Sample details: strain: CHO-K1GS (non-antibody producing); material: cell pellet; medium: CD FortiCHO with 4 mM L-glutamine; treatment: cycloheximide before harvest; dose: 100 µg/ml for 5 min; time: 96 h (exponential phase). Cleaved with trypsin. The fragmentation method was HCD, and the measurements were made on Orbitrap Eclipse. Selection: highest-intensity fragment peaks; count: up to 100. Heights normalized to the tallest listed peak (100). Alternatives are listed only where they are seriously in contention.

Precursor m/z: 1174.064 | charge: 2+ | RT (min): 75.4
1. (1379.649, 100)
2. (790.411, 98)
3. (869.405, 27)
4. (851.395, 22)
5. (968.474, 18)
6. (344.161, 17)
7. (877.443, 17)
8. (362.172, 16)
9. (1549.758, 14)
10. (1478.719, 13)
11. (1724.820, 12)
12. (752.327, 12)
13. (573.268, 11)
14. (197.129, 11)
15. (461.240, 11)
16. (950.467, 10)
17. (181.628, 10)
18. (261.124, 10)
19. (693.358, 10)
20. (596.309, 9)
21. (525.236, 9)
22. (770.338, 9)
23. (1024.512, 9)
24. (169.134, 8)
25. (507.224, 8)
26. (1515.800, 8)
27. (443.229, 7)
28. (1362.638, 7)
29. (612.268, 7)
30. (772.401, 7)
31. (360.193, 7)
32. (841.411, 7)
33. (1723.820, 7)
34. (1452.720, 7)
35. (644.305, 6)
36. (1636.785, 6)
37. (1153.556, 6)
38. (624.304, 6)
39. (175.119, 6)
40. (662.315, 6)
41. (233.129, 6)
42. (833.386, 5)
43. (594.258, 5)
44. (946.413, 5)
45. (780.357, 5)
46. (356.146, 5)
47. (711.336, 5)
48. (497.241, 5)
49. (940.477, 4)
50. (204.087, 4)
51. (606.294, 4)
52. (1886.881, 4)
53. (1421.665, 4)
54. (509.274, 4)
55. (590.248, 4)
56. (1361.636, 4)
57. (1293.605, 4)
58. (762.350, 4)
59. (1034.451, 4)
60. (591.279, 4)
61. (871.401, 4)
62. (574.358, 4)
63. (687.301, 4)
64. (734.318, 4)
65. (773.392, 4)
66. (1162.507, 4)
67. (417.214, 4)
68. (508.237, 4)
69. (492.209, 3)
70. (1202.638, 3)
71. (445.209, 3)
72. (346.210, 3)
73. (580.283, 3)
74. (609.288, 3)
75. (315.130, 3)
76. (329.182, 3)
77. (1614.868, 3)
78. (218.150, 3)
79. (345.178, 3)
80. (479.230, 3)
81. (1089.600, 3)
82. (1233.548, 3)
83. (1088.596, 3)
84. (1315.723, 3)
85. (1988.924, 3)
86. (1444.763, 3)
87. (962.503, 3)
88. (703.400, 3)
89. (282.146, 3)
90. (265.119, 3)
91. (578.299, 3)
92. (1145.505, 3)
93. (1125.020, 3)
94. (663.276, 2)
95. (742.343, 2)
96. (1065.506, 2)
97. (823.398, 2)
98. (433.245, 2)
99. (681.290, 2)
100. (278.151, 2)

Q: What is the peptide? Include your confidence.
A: VPYTYSSAVPEEFSPPSYQAK - confident, 99%

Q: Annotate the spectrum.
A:
- 169.134: a2
- 197.129: b2
- 218.150: y2
- 233.129: internal-PY-CO
- 261.124: internal-PY
- 265.119: internal-YT
- 282.146: internal-SPP
- 329.182: y3-NH3
- 344.161: internal-PYT-H2O
- 345.178: internal-SSAV
- 346.210: y3
- 356.146: internal-PEE
- 360.193: b3
- 362.172: internal-PYT
- 433.245: a4
- 443.229: b4-H2O
- 445.209: internal-PPSY
- 461.240: b4
- 509.274: y4
- 525.236: internal-PYTY
- 573.268: internal-PPSYQ
- 578.299: y5-H2O
- 590.248: internal-PEEFS
- 596.309: y5
- 606.294: b5-H2O
- 612.268: internal-PYTYS
- 624.304: b5
- 644.305: internal-PPSYQA
- 687.301: internal-PEEFSP
- 693.358: y6
- 711.336: b6
- 772.401: y7-H2O
- 773.392: y7-NH3
- 780.357: b7-H2O
- 790.411: y7
- 841.411: a8
- 851.395: b8-H2O
- 869.405: b8
- 877.443: y8
- 940.477: a9
- 950.467: b9-H2O
- 968.474: b9
- 1024.512: y9
- 1153.556: y10
- 1361.636: y12-H2O
- 1379.649: y12
- 1478.719: y13
- 1549.758: y14
- 1636.785: y15
- 1723.820: y16
- 1724.820: y16 isotope
- 1886.881: y17

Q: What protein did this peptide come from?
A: Nuclear mitotic apparatus protein 1 (I79_017912, G3I3A8), residues 47 to 67; the same sequence is also encoded elsewhere (other genes: 4).

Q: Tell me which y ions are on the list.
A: y2, y3, y4, y5, y6, y7, y8, y9, y10, y12, y13, y14, y15, y16 and y17.